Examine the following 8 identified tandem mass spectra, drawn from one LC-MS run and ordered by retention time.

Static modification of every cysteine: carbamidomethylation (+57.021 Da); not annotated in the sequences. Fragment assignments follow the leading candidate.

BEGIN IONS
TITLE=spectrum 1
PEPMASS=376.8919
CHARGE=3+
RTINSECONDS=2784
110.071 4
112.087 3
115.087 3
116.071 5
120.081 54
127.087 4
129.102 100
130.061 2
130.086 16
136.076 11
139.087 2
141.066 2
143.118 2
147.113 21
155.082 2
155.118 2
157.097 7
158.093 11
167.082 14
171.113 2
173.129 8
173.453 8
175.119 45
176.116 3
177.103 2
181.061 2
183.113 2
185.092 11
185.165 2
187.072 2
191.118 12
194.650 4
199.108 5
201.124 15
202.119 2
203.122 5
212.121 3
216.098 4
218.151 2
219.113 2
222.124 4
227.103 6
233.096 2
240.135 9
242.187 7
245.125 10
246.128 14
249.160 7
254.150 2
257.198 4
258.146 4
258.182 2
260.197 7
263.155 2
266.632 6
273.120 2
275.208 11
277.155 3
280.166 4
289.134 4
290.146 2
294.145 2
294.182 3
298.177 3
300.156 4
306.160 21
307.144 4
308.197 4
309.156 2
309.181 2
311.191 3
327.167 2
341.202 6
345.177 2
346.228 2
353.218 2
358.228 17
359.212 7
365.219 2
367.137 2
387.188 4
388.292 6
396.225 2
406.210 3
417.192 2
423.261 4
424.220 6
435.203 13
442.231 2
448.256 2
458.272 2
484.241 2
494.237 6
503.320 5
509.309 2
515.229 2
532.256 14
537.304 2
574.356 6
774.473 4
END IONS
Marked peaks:
* 147.113 = y1 +K
* 275.208 = y2 +K
* 388.292 = y3 +L
* 194.650 = y3 2+
* 503.320 = y4 +D
* 574.356 = y5 +A
* 774.473 = y7 +SL
* 258.146 = b2 +EK
* 442.231 = b4 +PS
* 129.102 = y1-H2O
* 130.086 = y1-NH3
* 257.198 = y2-H2O
* 258.182 = y2-NH3
* 240.135 = b2-H2O
* 424.220 = b4-H2O
* 537.304 = b5-H2O
Proposed sequence: EKPSLADLKK
Certainty: 90%
Other contenders: none found
Residues the ladder does not order: E1-K2

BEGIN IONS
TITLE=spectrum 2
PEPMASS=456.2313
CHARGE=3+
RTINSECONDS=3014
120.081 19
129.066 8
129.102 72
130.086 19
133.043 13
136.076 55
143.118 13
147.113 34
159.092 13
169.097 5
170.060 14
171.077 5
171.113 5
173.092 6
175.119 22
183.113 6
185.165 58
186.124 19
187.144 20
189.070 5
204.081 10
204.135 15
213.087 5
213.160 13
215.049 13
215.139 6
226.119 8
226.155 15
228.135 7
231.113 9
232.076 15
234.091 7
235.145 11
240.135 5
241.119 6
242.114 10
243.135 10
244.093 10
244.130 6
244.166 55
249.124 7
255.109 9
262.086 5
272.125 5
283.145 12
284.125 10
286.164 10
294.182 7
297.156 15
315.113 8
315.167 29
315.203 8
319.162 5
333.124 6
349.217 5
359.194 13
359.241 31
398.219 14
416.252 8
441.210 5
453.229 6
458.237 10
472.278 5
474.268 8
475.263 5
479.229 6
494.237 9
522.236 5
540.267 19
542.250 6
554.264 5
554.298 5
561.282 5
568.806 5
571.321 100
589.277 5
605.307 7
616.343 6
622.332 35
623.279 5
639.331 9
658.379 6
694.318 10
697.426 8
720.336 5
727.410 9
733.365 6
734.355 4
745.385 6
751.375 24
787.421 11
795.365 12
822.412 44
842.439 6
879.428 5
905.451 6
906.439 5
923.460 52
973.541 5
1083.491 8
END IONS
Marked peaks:
* 147.113 = y1 +K
* 204.135 = y2 +G
* 319.162 = y3 +D
* 475.263 = y4 +R
* 622.332 = y5 +F
* 751.375 = y6 +E
* 822.412 = y7 +A
* 923.460 = y8 +T
* 1083.491 = y9 +C
* 542.250 = y9 2+
* 213.160 = b2 +IV
* 129.102 = y1-H2O
* 130.086 = y1-NH3
* 186.124 = y2-H2O
* 458.237 = y4-NH3
* 605.307 = y5-NH3
* 733.365 = y6-H2O
* 734.355 = y6-NH3
* 905.451 = y8-H2O
* 906.439 = y8-NH3
* 453.229 = y8-H2O 2+
* 185.165 = a2
* 315.113 = int. ACT-H2O
* 333.124 = int. ACT
* 120.081 = immonium F
* 133.043 = immonium C(cam)
Proposed sequence: IVACTAEFRDGK
Certainty: 99%
Other contenders: none found
Residues the ladder does not order: I1-V2

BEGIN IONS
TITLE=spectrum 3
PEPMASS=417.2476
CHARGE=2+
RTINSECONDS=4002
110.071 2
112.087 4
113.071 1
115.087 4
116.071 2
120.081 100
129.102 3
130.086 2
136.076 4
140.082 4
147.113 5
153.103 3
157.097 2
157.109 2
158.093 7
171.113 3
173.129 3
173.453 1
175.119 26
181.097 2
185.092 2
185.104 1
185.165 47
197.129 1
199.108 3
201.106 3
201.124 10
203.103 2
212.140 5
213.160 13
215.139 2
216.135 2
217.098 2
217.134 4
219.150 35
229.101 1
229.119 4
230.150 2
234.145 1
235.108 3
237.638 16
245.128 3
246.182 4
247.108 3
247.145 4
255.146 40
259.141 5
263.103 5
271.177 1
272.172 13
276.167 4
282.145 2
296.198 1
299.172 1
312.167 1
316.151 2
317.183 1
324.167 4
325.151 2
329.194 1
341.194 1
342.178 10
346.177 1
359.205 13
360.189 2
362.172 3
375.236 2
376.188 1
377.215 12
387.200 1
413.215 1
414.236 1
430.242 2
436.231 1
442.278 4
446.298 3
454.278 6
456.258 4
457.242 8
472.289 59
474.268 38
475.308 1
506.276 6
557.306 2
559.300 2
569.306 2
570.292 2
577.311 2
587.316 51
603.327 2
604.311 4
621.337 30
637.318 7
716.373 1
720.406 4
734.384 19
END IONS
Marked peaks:
* 175.119 = y1 +R
* 276.167 = y2 +T
* 377.215 = y3 +T
* 474.268 = y4 +P
* 237.638 = y4 2+
* 621.337 = y5 +F
* 720.406 = y6 +V
* 213.160 = b2 +LV
* 157.109 = y1-H2O
* 158.093 = y1-NH3
* 259.141 = y2-NH3
* 359.205 = y3-H2O
* 360.189 = y3-NH3
* 456.258 = y4-H2O
* 457.242 = y4-NH3
* 603.327 = y5-H2O
* 604.311 = y5-NH3
* 185.165 = a2
* 171.113 = int. PT-CO
* 181.097 = int. PT-H2O
* 185.092 = int. TT-H2O
* 199.108 = int. PT
* 203.103 = int. TT
* 217.134 = int. FP-CO
* 245.128 = int. FP
* 346.177 = int. FPT
* 112.087 = immonium R-NH3
* 120.081 = immonium F
Proposed sequence: LVFPTTR
Certainty: 99%
Other contenders: none found
Residues the ladder does not order: none
Likely interfering peptide: VFDLSPR, 2+, precursor 417.23. Ions: b2 247.145, y2 272.172, b3 362.172, y4 472.289, y5 587.316, y6 734.384

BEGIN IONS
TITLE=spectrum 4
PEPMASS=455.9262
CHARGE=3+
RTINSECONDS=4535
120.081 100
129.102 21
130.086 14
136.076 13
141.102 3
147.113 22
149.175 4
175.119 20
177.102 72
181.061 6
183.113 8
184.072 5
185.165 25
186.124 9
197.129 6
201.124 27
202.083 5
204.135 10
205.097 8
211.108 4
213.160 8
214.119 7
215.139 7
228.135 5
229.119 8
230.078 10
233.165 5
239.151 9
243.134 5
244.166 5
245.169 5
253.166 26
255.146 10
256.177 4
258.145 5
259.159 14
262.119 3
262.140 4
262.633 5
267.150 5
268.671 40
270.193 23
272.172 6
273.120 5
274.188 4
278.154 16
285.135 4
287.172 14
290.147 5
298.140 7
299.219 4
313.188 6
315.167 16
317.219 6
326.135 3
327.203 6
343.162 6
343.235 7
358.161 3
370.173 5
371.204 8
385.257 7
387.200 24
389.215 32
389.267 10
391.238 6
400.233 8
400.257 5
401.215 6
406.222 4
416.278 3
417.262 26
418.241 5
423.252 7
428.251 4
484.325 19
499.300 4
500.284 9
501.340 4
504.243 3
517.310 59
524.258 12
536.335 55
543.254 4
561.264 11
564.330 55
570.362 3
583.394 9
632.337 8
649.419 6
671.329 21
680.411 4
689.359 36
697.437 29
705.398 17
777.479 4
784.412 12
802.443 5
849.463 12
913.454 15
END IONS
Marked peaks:
* 147.113 = y1 +K
* 262.140 = y2 +D
* 418.241 = y3 +R
* 517.310 = y4 +V
* 259.159 = y4 2+
* 632.337 = y5 +D
* 689.359 = y6 +G
* 802.443 = y7 +I
* 270.193 = b2 +LR
* 417.262 = b3 +F
* 564.330 = b4 +F
* 849.463 = b7 +IGD
* 129.102 = y1-H2O
* 130.086 = y1-NH3
* 401.215 = y3-NH3
* 499.300 = y4-H2O
* 500.284 = y4-NH3
* 253.166 = b2-NH3
* 400.233 = b3-NH3
* 389.267 = a3
* 536.335 = a4
* 371.204 = int. DVR
* 120.081 = immonium F
Proposed sequence: LRFFIGDVRDK
Certainty: 99%
Other contenders: none found
Residues the ladder does not order: L1-R2
Likely interfering peptide: LNDIEIFHPDR, 3+, precursor 456.90. Ions: y1 175.119, b2 228.135, y2 290.147, b3 343.162, y3 387.200, y4 524.258, y5 671.329, y6 784.412, y7 913.454

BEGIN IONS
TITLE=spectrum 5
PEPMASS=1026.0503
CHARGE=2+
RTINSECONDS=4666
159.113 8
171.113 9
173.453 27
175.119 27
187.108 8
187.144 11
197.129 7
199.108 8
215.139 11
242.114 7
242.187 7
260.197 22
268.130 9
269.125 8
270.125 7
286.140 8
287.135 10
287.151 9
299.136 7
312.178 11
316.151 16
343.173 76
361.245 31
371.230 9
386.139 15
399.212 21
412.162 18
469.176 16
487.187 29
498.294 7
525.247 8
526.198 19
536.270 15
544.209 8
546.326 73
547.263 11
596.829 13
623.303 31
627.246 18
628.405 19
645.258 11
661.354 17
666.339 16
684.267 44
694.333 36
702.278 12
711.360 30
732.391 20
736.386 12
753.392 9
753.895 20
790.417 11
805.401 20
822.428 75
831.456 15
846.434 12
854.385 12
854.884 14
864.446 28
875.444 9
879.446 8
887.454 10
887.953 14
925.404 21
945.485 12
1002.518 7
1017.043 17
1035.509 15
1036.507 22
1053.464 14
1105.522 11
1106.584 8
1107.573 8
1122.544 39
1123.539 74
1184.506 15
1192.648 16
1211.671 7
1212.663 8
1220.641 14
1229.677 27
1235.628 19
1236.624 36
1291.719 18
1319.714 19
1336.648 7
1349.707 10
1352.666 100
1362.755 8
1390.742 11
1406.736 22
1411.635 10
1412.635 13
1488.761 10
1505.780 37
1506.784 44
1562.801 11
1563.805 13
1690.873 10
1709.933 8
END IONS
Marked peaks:
* 260.197 = y2 +LK
* 361.245 = y3 +T
* 546.326 = y5 +GQ
* 661.354 = y6 +D
* 732.391 = y7 +A
* 831.456 = y8 +V
* 1229.677 = y12
* 343.173 = b3 +RAD
* 547.263 = b5 +GF
* 694.333 = b6 +F
* 822.428 = b7 +K
* 1220.641 = b11
* 1319.714 = b12 +V
* 1390.742 = b13 +A
* 1505.780 = b14 +D
* 753.392 = b14 2+
* 1562.801 = b15 +G
* 1690.873 = b16 +Q
* 242.187 = y2-H2O
* 1211.671 = y12-H2O
* 805.401 = b7-NH3
* 1002.518 = b9-H2O
* 1488.761 = b14-NH3
* 887.454 = b17-H2O 2+
* 666.339 = a6
* 1192.648 = a11
* 1291.719 = a12
* 1362.755 = a13
* 1017.043 = precursor-H2O 2+
* 268.130 = int. PTS-H2O
* 269.125 = int. GQT-H2O
* 286.140 = int. PTS
* 287.135 = int. GQT
* 371.230 = int. SIVA
* 498.294 = int. PTSIV
* 887.953 = b17-H2O 2+ isotope
* 1506.784 = b14 isotope
* 1563.805 = b15 isotope
Proposed sequence: RADGFFKPTSIVADGQTLK
Certainty: 99%
Other contenders: none found
Residues the ladder does not order: R1-D3, G4-F5, P8-I11, L18-K19

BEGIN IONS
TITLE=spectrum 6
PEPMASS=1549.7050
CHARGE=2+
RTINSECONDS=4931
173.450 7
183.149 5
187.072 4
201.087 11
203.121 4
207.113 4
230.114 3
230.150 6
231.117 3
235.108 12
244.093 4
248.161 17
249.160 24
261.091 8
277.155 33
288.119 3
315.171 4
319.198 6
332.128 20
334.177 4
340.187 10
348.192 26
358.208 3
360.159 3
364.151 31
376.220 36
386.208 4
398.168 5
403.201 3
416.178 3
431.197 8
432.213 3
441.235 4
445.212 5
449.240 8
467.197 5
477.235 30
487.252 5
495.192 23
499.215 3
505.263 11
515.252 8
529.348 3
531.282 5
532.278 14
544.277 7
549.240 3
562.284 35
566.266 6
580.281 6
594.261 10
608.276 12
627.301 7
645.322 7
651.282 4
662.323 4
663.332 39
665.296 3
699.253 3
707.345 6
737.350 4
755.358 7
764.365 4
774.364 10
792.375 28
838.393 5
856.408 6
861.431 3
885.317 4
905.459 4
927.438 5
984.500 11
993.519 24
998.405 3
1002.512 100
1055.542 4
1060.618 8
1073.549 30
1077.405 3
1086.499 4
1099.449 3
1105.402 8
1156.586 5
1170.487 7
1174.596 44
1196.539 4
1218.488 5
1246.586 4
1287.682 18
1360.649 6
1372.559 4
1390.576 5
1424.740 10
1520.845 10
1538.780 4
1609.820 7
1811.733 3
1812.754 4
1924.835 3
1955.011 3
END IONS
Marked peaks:
* 248.161 = y2 +TK
* 319.198 = y3 +A
* 376.220 = y4 +G
* 505.263 = y5 +E
* 562.284 = y6 +G
* 663.332 = y7 +T
* 792.375 = y8 +E
* 905.459 = y9 +I
* 1002.512 = y10 +P
* 1073.549 = y11 +A
* 1174.596 = y12 +T
* 1287.682 = y13 +I
* 1424.740 = y14 +H
* 1538.780 = y15 +N
* 1609.820 = y16 +A
* 1086.499 = y21 2+
* 1196.539 = y23 2+ +GY
* 277.155 = b2 +IY
* 348.192 = b3 +A
* 477.235 = b4 +E
* 608.276 = b5 +M
* 707.345 = b6 +V
* 764.365 = b7 +G
* 927.438 = b8 +Y
* 1811.733 = b16
* 1924.835 = b17 +I
* 230.150 = y2-H2O
* 358.208 = y4-H2O
* 487.252 = y5-H2O
* 544.277 = y6-H2O
* 645.322 = y7-H2O
* 774.364 = y8-H2O
* 984.500 = y10-H2O
* 1055.542 = y11-H2O
* 1156.586 = y12-H2O
* 249.160 = a2
* 449.240 = a4
* 580.281 = a5
* 187.072 = int. GE
* 201.087 = int. AE
* 203.121 = int. MV-CO
* 207.113 = int. YA-CO
* 230.114 = int. GAT
* 231.117 = int. MV
* 235.108 = int. YA
* 244.093 = int. GEG
* 261.091 = int. EM
* 288.119 = int. GET
* 332.128 = int. AEM
* 340.187 = int. PIE
* 360.159 = int. EMV
* 364.151 = int. YAE
* 431.197 = int. AEMV
* 441.235 = int. PIET
* 495.192 = int. YAEM
* 627.301 = int. PIETGE
Proposed sequence: IYAEMVGYGETCDANHITAPIETGEGATK
Certainty: 99%
Other contenders: none found
Residues the ladder does not order: I1-Y2, G9-D13, T28-K29

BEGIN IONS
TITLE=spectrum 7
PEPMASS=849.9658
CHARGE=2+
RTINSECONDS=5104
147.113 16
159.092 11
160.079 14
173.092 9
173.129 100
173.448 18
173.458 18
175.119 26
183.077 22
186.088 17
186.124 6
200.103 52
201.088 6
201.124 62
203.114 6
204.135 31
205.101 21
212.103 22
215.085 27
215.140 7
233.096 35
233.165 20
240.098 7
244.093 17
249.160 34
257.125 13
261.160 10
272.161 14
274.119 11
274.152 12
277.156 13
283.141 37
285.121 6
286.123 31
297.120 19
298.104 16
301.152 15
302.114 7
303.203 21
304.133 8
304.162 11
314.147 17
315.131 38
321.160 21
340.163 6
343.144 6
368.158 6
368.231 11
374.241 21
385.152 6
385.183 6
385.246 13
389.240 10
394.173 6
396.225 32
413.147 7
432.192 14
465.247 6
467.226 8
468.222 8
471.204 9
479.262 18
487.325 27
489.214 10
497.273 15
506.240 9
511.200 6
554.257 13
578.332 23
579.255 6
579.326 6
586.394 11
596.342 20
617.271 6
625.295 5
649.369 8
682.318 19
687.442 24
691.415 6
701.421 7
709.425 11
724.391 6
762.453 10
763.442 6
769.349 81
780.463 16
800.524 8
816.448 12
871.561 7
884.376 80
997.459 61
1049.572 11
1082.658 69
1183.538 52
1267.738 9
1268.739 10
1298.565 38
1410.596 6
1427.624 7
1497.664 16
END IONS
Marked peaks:
* 147.113 = y1 +K
* 204.135 = y2 +G
* 303.203 = y3 +V
* 374.241 = y4 +A
* 487.325 = y5 +L
* 586.394 = y6 +V
* 687.442 = y7 +T
* 800.524 = y8 +I
* 871.561 = y9 +A
* 1082.658 = y11 +PN
* 1267.738 = y13 +GQ
* 233.096 = b2 +MT
* 304.133 = b3 +A
* 432.192 = b4 +Q
* 489.214 = b5 +G
* 617.271 = b6 +Q
* 186.124 = y2-H2O
* 215.085 = b2-H2O
* 286.123 = b3-H2O
* 471.204 = b5-H2O
* 205.101 = a2
* 257.125 = int. AQG
* 283.141 = int. GQP
* 301.152 = int. TAQ
* 314.147 = int. QGQ
* 340.163 = int. QPN
* 385.183 = int. AQGQ
* 385.246 = int. AITV
* 396.225 = int. PNAI
* 497.273 = int. PNAIT
* 596.342 = int. PNAITV
* 1268.739 = y13 isotope
Proposed sequence: MTAQGQPNAITVLAVGK
Certainty: 99%
Other contenders: none found
Residues the ladder does not order: M1-T2, P7-N8
Likely interfering peptide: TVAQDWLDSGASYER, 2+, precursor 849.40. Ions: y1 175.119, b2 201.124, b3 272.161, y2 304.162, y3 467.226, y4 554.257, y5 625.295, y6 682.318, y7 769.349, y8 884.376, y9 997.459, y10 1183.538, y11 1298.565, y13 1497.664

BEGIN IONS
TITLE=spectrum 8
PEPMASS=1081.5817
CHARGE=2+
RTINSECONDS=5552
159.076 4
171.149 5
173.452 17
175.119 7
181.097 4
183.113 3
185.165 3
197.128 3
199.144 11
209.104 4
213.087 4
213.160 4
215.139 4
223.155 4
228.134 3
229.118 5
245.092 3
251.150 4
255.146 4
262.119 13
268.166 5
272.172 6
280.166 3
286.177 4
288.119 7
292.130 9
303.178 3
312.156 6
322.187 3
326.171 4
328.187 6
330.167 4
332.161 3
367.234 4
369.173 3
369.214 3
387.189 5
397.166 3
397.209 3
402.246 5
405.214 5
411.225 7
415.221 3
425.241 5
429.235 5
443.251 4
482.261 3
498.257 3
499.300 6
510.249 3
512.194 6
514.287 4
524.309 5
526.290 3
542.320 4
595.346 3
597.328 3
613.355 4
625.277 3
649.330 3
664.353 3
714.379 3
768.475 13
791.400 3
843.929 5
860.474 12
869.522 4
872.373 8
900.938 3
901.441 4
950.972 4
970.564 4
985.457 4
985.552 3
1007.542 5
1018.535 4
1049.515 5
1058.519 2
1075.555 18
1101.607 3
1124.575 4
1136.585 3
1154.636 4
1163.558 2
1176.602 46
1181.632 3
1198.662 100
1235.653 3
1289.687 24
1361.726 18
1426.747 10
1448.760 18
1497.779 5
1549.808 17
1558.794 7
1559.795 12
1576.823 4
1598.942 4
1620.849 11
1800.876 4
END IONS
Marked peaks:
* 175.119 = y1 +R
* 303.178 = y2 +Q
* 402.246 = y3 +V
* 768.475 = y7
* 869.522 = y8 +T
* 970.564 = y9 +T
* 1101.607 = y10 +M
* 1198.662 = y11 +P
* 1361.726 = y12 +Y
* 1448.760 = y13 +S
* 1549.808 = y14 +T
* 1620.849 = y15 +A
* 199.144 = b2 +VV
* 328.187 = b3 +E
* 429.235 = b4 +T
* 542.320 = b5 +L
* 613.355 = b6 +A
* 1181.632 = y11-NH3
* 411.225 = b4-H2O
* 524.309 = b5-H2O
* 595.346 = b6-H2O
* 171.149 = a2
* 268.166 = int. PVA
* 286.177 = int. TLA
* 312.156 = int. VET-H2O
* 330.167 = int. VET
* 367.234 = int. PVAV
* 369.214 = int. TPVA
* 415.221 = int. ETLA
* 443.251 = int. VETL
Proposed sequence: VVETLATSYPMTTPVAVVQR
Certainty: 99%
Other contenders: none found
Residues the ladder does not order: P14-V17

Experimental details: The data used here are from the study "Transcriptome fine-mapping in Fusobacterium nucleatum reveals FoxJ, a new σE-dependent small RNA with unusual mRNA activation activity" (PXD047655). Sample: Fusobacterium nucleatum subsp. nucleatum ATCC 23726. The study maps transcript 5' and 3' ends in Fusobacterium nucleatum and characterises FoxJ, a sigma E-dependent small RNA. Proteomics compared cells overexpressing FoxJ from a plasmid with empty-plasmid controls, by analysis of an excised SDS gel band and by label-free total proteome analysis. Sample conditions: strain: ATCC 23726; material: cells; genome: NZ_CP028109.1. Digest: trypsin. Mass spectrometer Orbitrap Fusion, fragmentation HCD.